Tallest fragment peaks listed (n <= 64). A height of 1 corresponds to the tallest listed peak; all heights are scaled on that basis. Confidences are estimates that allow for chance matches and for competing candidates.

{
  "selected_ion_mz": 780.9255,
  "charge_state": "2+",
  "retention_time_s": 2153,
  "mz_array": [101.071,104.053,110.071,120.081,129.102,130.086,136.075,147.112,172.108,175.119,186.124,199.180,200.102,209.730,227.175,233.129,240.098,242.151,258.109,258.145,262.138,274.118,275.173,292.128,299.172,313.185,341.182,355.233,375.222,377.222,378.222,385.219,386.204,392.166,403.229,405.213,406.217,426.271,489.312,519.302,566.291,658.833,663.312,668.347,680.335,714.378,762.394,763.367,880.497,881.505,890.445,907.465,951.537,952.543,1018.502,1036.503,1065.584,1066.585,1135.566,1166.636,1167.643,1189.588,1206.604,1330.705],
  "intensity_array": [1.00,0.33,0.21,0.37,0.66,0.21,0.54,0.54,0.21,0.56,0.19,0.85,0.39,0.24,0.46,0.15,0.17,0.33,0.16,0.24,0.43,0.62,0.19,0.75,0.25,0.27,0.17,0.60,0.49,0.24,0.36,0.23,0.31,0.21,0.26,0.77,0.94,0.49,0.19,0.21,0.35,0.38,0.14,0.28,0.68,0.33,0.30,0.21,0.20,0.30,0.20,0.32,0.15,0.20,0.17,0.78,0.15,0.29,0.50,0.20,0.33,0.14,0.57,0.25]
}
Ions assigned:
m/z 147.11: y1 +K
m/z 275.17: y2 +Q
m/z 403.23: y3 +Q
m/z 566.29: y4 +Y
m/z 680.34: y5 +N
m/z 907.47: y7 +QV
m/z 1036.50: y8 +E
m/z 1135.57: y9 +V
m/z 1206.60: y10 +A
m/z 227.18: b2 +LL
m/z 355.23: b3 +Q
m/z 426.27: b4 +A
m/z 881.51: b8
m/z 129.10: y1-18
m/z 130.09: y1-17
m/z 258.15: y2-17
m/z 385.22: y3-18
m/z 386.20: y3-17
m/z 663.31: y5-17
m/z 1018.50: y8-18
m/z 1189.59: y10-17
m/z 658.83: y11-18(2+)
m/z 199.18: a2
m/z 299.17: int(QAV)
m/z 313.19: int(LQA)
m/z 101.07: immonium Q
m/z 136.08: immonium Y
Shortlist:
- LLQAVEQVNYQQK | 99%
Formula: C69H113N19O22
Calculated mass: 1559.8308 Da
Explained intensity: 49%
Cleavages seen: 10 of 12
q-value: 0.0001
Neutral mass: 1559.836 Da

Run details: Digestion of the proteins employed trypsin. Data were collected on Q Exactive HF.